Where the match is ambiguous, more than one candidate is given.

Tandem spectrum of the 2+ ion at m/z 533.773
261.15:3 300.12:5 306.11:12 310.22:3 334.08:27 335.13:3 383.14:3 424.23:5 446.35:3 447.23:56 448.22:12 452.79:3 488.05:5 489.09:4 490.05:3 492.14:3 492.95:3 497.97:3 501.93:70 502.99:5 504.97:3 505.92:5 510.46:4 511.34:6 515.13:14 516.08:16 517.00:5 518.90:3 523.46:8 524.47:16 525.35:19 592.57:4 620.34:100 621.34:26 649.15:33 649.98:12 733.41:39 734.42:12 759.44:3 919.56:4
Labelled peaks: y3 +GGK = 261.15 | y4 +Y = 424.23 | y6 +PV = 620.34 | y7 +I = 733.41 | y8 +W = 919.56 | b2 +M(ox)W = 334.08 | b3 +I = 447.23 | a2 = 306.11 | b3 13C = 448.22 | y6 13C = 621.34 | y7 13C = 734.42
Hits:
1. M(ox)WIPVYGGK [98%]
Modifications: oxidation on M1
Formula: C51H75N11O12S
Calculated monoisotopic mass: 1065.5317 Da
Intensity explained: 53%
Backbone bonds with an ion: 5 of 8
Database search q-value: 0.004
From protein: Collagen alpha-1(XIV) chain (COL14A1, Q05707)
Protein's organism: Homo sapiens
Observed mass: 1065.531 Da
Order not fixed by the main ion series: P4-V5, G7-K9

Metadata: Sample from Homo sapiens. The sample: material: nucleus pulposus tissue; extract: total protein (RIPA and 2% SDS), SDS-PAGE pre-fractionated. Enzyme: trypsin. Setup: LTQ Orbitrap Velos, CID. Fragments were measured at unit resolution, so match them within 0.5 m/z.